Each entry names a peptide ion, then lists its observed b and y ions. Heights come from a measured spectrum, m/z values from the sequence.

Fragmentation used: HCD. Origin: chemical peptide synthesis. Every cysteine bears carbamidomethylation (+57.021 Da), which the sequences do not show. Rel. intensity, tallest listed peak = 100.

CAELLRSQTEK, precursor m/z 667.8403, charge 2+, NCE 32
147.113 62 y1
232.075 64 b2
276.155 27 y2
361.118 100 b3
377.203 30 y3
474.202 27 b4
487.785 7 y8^2
530.266 7 b9^2
552.306 21 y9^2
587.825 15 y10^2
592.294 16 y5
594.788 6 b10^2
743.387 20 b6
748.395 33 y6
861.479 52 y7
958.477 47 b8
974.563 45 y8
1059.525 33 b9
1103.605 66 y9
1174.643 7 y10
1188.568 70 b10

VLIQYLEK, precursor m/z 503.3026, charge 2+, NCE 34
147.113 12 y1
213.160 52 b2
276.155 17 y2
389.239 24 y3
397.226 3 y6^2
453.768 1 y7^2
552.303 47 y4
680.361 38 y5
793.445 100 y6
906.529 29 y7

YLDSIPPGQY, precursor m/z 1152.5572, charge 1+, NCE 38
182.081 2 y1
277.155 10 b2
310.140 9 y2
367.161 7 y3
392.182 5 b3
464.214 50 y4
479.214 2 b4
561.267 100 y5
989.494 1 y9

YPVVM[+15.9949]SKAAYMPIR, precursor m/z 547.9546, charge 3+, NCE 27
175.119 8 y1
193.132 2 y3^2
258.652 2 y4^2
261.123 19 b2
340.183 2 y5^2
360.192 5 b3
385.256 31 y3
411.215 2 b7^2
411.221 2 y7^2
446.733 4 b8^2
475.268 2 y8^2
482.252 4 b9^2
516.296 17 y4
518.784 4 y9^2
563.784 3 b10^2
592.302 29 y10^2
606.296 3 b5
629.304 2 b11^2
641.836 70 y11^2
679.360 23 y5
691.370 89 y12^2
739.897 100 y13^2
750.397 17 y6
821.423 24 b7
821.434 24 y7
892.460 3 b8
949.529 2 y8
963.497 2 b9
1036.561 5 y9

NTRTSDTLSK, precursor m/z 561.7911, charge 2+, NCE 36
147.113 45 y1
216.098 4 b2
234.145 90 y2
338.156 2 b6^2
347.229 8 y3
372.199 6 b3
388.680 8 b7^2
448.277 18 y4
473.247 1 b4
488.738 2 b9^2
504.770 1 y9^2
560.279 6 b5
650.336 2 y6
675.306 100 b6
751.383 7 y7
776.353 89 b7
889.437 47 b8
907.484 2 y8
976.469 25 b9

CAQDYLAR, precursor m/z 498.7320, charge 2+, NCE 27
175.119 10 y1
232.075 46 b2
246.156 20 y2
261.655 1 y4^2
319.169 1 y5^2
359.240 19 y3
360.134 16 b3
383.198 5 y6^2
418.717 1 y7^2
475.161 7 b4
522.303 34 y4
637.330 59 y5
638.224 2 b5
751.308 1 b6
765.389 100 y6
822.345 1 b7
836.426 20 y7

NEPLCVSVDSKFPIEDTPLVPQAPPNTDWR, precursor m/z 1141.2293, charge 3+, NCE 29
175.119 1 y1
244.093 3 b2
341.146 3 b3
361.198 17 y2
443.214 5 y7^2
454.230 2 b4
577.273 1 y4
591.289 23 y10^2
614.260 3 b5
640.823 3 y11^2
713.329 6 b6
745.891 3 y13^2
788.369 3 y6
793.898 1 b14^2
800.361 1 b7
858.419 1 b15^2
885.421 36 y7
899.429 2 b8
915.933 1 b16^2
918.450 1 y16^2
956.458 10 y8
966.456 4 b17^2
1014.456 1 b9
1014.983 1 b18^2
1071.525 3 b19^2
1084.517 3 y9
1121.059 1 b20^2
1181.570 100 y10
1229.583 2 b11
1269.133 1 b23^2
1280.638 5 y11
1355.180 1 y24^2
1376.651 4 b12
1393.722 1 y12
1404.714 1 y25^2
1484.729 1 y26^2
1490.775 7 y13
1586.788 2 b14
1589.797 1 y28^2
1591.823 1 y14
1931.906 1 b17

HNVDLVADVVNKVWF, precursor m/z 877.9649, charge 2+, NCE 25
166.086 6 y1
252.109 12 b2
351.178 4 b3
352.166 12 y2
451.234 4 y3
466.204 6 b4
482.248 4 b9^2
531.783 6 b10^2
579.289 8 b5
652.852 7 b12^2
678.357 16 b6
693.372 16 y5
702.386 100 b13^2
702.880 37 y12^2
749.394 5 b7
795.425 60 b14^2
864.421 9 b8
963.489 11 b9
1062.558 18 b10
1077.573 7 y9
1176.601 13 b11
1176.641 13 y10
1304.696 4 b12
1403.764 7 b13
1404.752 6 y12

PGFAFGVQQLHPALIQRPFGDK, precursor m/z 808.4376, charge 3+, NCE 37
147.113 12 y1
155.081 85 b2
302.150 56 b3
373.187 21 b4
520.255 4 b5
563.282 12 y5
572.827 2 y10^2
577.277 6 b6
621.354 12 y11^2
676.345 6 b7
689.883 6 y12^2
719.383 6 y6
804.404 3 b8
847.442 9 y7
932.462 6 b9
952.529 10 y17^2
1026.063 5 y18^2
1073.610 9 y9
1144.647 10 y10
1241.700 100 y11
1378.759 25 y12
1491.843 6 y13

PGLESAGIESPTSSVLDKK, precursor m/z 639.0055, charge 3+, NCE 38
147.113 31 y1
155.081 68 b2
268.166 45 b3
275.208 100 y2
390.235 36 y3
397.208 81 b4
439.253 3 y8^2
484.240 28 b5
487.779 49 y9^2
503.319 49 y4
531.295 13 y10^2
555.277 15 b6
602.387 17 y5
612.299 93 b7
689.419 25 y6
716.388 2 y14^2
725.383 38 b8
776.451 55 y7
824.425 3 y16^2
854.425 23 b9
877.499 50 y8
941.457 13 b10
974.552 65 y9
1061.584 27 y10
1190.626 14 y11
1360.732 5 y13

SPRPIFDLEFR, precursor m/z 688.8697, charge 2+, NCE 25
175.119 14 y1
322.187 100 y2
341.193 24 b3
564.314 84 y4
596.827 21 y9^2
601.814 3 b10^2
645.354 3 y10^2
679.341 2 y5
698.398 4 b6
813.425 84 b7
926.509 4 b8
1036.546 28 y8
1055.552 78 b9
1202.620 7 b10

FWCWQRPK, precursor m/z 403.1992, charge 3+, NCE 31
147.113 3 y1
244.166 23 y2
334.155 10 b2
357.706 4 y5^2
400.267 34 y3
437.721 65 y6^2
528.325 83 y4
530.761 25 y7^2
714.405 100 y5
874.435 47 y6